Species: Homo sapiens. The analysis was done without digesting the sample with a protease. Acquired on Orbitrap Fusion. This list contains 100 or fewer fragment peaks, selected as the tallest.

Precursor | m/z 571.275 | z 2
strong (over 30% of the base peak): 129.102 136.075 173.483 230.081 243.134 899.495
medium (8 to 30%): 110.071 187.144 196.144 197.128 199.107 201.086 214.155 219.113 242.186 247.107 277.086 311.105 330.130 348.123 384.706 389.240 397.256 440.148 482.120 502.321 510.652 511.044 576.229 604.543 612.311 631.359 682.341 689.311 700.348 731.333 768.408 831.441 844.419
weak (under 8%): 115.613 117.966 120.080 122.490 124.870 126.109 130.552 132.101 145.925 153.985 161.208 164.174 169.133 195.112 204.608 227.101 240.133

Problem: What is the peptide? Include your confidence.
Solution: YM(+15.99)EAELKEL
Conf.: 99%
Other possibilities: nothing close

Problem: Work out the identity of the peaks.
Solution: 136.08 [imm(Y)], 243.13 [y2-H2O], 330.13 [internal EAE], 389.24 [y3], 311.11 [b2], 247.11 [b2-CH4SO], 576.23 [b5-CH4SO], 440.15 [b3], 831.44 [y7], 348.12 [internal M(+15.99)EA], 689.31 [b6-CH4SO], 631.36 [y5], 502.32 [y4], 132.10 [y1]

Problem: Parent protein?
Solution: Homologous-pairing protein 2 homolog (PSMC3IP, Q9P2W1), residues 109 to 117.

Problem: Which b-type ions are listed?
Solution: b2 and b3.

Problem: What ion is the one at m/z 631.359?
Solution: m/z 631.359 is due to y5, that is, the last 5 residues (ELKEL), charge 1+.